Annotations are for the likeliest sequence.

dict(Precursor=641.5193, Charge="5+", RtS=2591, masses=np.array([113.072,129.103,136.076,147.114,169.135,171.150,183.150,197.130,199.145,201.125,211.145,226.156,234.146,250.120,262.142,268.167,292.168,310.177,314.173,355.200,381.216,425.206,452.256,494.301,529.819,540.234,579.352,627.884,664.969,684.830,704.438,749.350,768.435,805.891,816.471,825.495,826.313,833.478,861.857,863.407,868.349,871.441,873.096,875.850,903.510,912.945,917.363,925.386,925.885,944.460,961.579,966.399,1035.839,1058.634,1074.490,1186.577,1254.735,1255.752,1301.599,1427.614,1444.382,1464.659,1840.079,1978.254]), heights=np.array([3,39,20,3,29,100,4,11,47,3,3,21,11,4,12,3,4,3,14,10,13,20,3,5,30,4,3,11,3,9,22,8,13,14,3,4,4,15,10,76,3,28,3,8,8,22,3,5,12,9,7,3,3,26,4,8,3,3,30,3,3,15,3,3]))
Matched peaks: y1 +K 147.114; y2 +S 234.146; y3 +F 381.216; y4 +I 494.301; y6 +PI 704.438; y7 +E 833.478; y8 +K 961.579; y9 +P 1058.634; y9++ 529.819; y10++ +V 579.352; y11 +P 1254.735; y11++ 627.884; b15++ 925.885; y1-H2O 129.103; b15-NH3++ 917.363; PKE internal 355.200; PKEP internal 452.256; imm(Y) 136.076
Sequence: VC[Carbamidomethyl]VGM[Oxidation]NYVDHC[Carbamidomethyl]KEQNVPVPKEPIIFSK
Probability correct: 85%
Molecular formula: C141H223N37O42S3; Intensity explained: 29%; Bond coverage: 11 of 26; Measured neutral mass: 3202.560 Da; Order not fixed by the main ion series: V1-N15, P22-I23

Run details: Taxon: Homo sapiens. The peptide ions were fragmented by HCD.